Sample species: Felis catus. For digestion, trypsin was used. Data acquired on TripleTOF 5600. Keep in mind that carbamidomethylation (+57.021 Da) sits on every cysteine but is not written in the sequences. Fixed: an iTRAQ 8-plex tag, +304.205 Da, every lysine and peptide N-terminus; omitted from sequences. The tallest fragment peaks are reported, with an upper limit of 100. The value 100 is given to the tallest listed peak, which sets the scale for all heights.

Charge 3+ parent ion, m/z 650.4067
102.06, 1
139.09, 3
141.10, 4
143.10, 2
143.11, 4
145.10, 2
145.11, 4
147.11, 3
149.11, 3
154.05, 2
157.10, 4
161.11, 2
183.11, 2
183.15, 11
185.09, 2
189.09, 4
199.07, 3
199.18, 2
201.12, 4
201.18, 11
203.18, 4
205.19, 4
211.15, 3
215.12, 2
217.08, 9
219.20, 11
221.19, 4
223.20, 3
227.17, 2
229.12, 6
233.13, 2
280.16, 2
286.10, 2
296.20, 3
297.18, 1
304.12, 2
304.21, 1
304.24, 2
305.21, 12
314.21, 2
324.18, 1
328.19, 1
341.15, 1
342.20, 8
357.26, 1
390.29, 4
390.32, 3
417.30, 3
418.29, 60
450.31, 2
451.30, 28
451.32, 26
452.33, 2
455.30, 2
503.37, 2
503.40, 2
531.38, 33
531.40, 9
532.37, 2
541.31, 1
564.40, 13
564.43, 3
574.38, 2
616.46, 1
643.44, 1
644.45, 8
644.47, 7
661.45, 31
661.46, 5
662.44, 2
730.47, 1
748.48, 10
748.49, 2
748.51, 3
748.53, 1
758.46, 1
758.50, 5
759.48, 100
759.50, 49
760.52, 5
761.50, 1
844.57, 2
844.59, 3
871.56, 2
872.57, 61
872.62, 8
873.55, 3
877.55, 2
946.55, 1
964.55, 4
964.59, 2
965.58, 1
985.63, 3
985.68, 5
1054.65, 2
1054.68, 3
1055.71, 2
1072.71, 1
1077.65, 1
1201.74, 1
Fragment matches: 451.32 y1 +K | 564.40 y2 +I | 661.46 y3 +P | 748.49 y4 +S | 877.55 y5 +E | 964.55 y6 +S | 1077.65 y7 +I | 418.29 b1 +I | 531.38 b2 +I | 644.47 b3 +L | 759.50 b4 +D | 872.57 b5 +L | 1072.71 b7 +IS | 1201.74 b8 +E | 643.44 y3-H2O | 730.47 y4-H2O | 946.55 y6-H2O | 1054.68 b7-H2O | 616.46 a3 | 286.10 internal-SES-H2O | 304.12 internal-SES | 314.21 internal-LIS | 342.20 internal-ILD | 102.06 imm(E) | 305.21 whole tag
Sequence: IILDLISESPIK
Confidence: 99%
PTMs: only the fixed ones | Elemental formula: C76[13C]14H157N19[15N]2O25 | Theoretical neutral mass: 1948.2070 Da | Precursor error: -4.5 ppm | Share of listed intensity explained: 43% | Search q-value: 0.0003 | Precursor neutral mass: 1948.198 Da | Stretches of unproven order: none